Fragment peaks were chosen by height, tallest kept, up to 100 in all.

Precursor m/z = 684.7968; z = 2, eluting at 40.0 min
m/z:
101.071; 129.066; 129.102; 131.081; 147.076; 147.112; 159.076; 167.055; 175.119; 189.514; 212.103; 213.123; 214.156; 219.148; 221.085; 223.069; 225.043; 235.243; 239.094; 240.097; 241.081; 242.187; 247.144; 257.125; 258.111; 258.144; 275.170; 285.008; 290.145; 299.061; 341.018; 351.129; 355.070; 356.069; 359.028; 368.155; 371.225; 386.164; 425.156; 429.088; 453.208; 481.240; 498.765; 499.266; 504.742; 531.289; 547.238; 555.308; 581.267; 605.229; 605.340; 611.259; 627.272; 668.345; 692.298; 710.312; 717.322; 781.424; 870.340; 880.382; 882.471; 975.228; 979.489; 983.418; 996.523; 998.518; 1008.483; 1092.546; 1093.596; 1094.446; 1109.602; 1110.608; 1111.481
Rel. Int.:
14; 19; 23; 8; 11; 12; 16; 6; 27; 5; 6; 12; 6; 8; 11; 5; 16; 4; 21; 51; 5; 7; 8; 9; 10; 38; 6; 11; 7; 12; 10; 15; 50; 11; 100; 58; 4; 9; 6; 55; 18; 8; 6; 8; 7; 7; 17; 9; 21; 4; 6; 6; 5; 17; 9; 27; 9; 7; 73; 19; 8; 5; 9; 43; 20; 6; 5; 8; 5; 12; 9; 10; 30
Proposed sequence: EQQLC[Carbamidomethyl]EQYDR
Probability correct: 99%
Runners-up: none found
Mods: carbamidomethylation on C5
Molecular formula: C55H85N17O22S
Calculated mass: 1367.5776 Da
Bond coverage: 8 of 9
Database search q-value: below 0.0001
Residues whose order the peaks leave open: E1-Q2
Assignments: y1 +R (175.119), y2 +D (290.145), y3 +Y (453.208), y4 +Q (581.267), y5 +E (710.312), y6 +C[Carbamidomethyl] (870.340), y7 +L (983.418), y8 +Q (1111.481), b2 +EQ (258.111), b3 +Q (386.164), y5-H2O (692.298), y8-NH3 (1094.446), y8-H2O^2 (547.238), b2-H2O (240.097), b2-NH3 (241.081), b3-H2O (368.155), b4-H2O (481.240), imm. Q (101.071)
Probable second peptide in the scan: SAVINTLHNAAQK/2 at m/z 683.88, with y1 (147.112), b2 (159.076), b3 (258.144), y2 (275.170), b4 (371.225), y5 (531.289), y6 (668.345), y7 (781.424), y8 (882.471), y9 (996.523), y10 (1109.602)

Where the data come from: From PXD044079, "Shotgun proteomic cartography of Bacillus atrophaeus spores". Sample organism: Bacillus atrophaeus ATCC 9372. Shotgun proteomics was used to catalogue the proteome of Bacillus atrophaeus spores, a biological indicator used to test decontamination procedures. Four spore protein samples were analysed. Proteins were proteolysed with trypsin. Instrument for these spectra: Q Exactive HF.